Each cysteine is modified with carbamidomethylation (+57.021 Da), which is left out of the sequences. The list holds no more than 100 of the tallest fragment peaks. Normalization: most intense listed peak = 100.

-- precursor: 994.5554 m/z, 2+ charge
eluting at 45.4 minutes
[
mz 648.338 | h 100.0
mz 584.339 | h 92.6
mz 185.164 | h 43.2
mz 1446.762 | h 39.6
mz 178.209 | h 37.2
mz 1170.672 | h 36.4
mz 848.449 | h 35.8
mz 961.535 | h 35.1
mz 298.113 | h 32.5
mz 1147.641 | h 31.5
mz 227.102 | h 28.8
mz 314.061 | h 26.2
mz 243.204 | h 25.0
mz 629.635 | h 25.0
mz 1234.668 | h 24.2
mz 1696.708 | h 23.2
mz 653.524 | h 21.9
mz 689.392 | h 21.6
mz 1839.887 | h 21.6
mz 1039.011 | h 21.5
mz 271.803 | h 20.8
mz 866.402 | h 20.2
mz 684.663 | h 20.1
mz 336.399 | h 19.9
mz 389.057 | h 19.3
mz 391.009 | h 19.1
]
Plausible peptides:
1. VILNNSLSSVITVPM(+15.99)ASVK | 90%
Modified residues: oxidation on M15; Chemical formula: C87H154N22O28S; Calculated monoisotopic mass: 1987.1024 Da; Mass error: -3.1 ppm; Matched intensity: 47%; Protein's organism: Flavobacterium johnsoniae; Observed mass: 1987.096 Da; Order not fixed by the main ion series: V1-L7, S9-V10, T12-V13, P14-K19
Peaks accounted for:
648.34,y6
848.45,y8
961.54,y9
1147.64,y11
1234.67,y12
584.34,y6-CH4SO
1170.67,y12-CH4SO
185.16,a2

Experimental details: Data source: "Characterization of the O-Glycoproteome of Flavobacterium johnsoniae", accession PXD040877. Sample species: Flavobacterium johnsoniae UW101. Sample conditions: strain: UW101; extract: SDS-PAGE gel bands, trypsin digest. Peptides were produced with trypsin as the protease. Acquisition was done on Orbitrap Fusion Lumos.